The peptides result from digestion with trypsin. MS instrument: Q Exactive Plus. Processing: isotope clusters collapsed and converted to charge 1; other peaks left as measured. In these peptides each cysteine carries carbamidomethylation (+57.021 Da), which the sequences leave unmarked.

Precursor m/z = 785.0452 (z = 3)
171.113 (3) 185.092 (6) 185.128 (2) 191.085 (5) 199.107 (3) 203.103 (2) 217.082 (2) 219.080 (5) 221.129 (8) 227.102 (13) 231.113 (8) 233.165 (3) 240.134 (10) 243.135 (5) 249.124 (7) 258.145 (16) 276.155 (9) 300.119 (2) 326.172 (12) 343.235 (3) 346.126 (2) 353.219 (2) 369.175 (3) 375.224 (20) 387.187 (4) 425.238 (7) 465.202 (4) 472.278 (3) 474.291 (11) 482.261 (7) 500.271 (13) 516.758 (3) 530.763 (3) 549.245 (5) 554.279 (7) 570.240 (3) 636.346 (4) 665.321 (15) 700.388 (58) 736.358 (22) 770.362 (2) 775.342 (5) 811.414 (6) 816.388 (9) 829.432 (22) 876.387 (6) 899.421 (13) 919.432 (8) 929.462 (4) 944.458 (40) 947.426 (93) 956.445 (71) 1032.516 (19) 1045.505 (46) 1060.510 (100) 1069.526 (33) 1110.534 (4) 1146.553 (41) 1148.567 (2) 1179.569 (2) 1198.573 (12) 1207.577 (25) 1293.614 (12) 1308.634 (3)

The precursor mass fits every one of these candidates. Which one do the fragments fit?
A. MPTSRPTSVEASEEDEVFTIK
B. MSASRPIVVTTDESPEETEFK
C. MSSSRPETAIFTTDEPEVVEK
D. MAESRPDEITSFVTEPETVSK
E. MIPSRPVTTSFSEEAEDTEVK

MSSSRPETAIFTTDEPEVVEK, listed as C.

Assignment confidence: almost certain
Peak identities:
- 185.09: internal-TT-18
- 185.13: internal-AI
- 191.09: a2
- 199.11: internal-PE-28
- 203.10: internal-TT
- 217.08: internal-TD
- 219.08: b2
- 221.13: internal-FT-28
- 227.10: internal-PE
- 231.11: internal-FT-18
- 249.12: internal-FT
- 258.15: y2-18
- 276.16: y2
- 326.17: internal-PEV
- 346.13: internal-TDE
- 375.22: y3
- 425.24: internal-PEVV
- 465.20: internal-FTTD
- 474.29: y4
- 530.76: b10^2
- 549.25: b5
- 554.28: internal-PEVVE
- 700.39: y6
- 775.34: b7
- 811.41: y7-18
- 829.43: y7
- 876.39: b8
- 919.43: a9
- 944.46: y8
- 947.43: b9
- 1032.52: a10
- 1045.51: y9
- 1060.51: b10
- 1146.55: y10
- 1207.58: b11
- 1293.61: y11
- 1308.63: b12